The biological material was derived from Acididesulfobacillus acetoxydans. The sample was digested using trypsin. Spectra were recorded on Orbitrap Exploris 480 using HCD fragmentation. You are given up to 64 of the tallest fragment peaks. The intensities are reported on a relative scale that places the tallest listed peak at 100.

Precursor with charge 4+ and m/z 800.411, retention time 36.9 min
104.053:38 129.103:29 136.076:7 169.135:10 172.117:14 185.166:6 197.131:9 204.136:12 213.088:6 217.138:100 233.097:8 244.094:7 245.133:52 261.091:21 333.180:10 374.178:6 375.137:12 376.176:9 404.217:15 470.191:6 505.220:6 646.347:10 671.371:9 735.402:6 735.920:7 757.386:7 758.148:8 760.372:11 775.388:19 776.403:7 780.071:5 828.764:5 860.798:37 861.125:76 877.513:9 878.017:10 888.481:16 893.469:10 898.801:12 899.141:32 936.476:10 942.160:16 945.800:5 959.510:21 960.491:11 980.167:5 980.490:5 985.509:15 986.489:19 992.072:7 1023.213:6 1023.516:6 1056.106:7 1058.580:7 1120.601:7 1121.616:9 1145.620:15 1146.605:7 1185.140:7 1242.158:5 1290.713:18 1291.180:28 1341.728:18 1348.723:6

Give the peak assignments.
y(2) 204.136, y(3) 333.180, y(4) 404.217, y(6) 646.347, y(7) 775.388, y(8) 888.481, y(9) 959.510, y(10) 1058.580, y(11) 1145.620, y(13) 1341.728, y(13)++ 671.371, y(17)++ 877.513, y(20)++ 1056.106, y(21)++ 1120.601, y(23)++ 1242.158, y(24)+++ 860.798, y(25)+++ 898.801, y(27)+++ 985.509, b(2) 245.133, b(3) 376.176, b(4) 505.220, y(1)-H2O 129.103, y(7)-H2O 757.386, a(2) 217.138, int. PV-CO 169.135, int. PV 197.131, int. PD 213.088, int. ME-CO 233.097, int. EN 244.094, int. ME 261.091, int. LME 374.178, int. MEN 375.137, int. PDQE 470.191, immonium M 104.053, y(24)+++ isotope 861.125, y(17)++ isotope 878.017, y(25)+++ isotope 899.141

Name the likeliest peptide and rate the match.
MLMENPDQEELDKGVKPVSVALEEIAEGK
Estimated confidence: near certain
Lower-ranked matches: none in contention

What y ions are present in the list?
y2, y3, y4, y6, y7, y8, y9, y10, y11, y13, y17, y20, y21, y23, y24, y25 and y27.

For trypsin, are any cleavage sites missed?
1, namely after K13.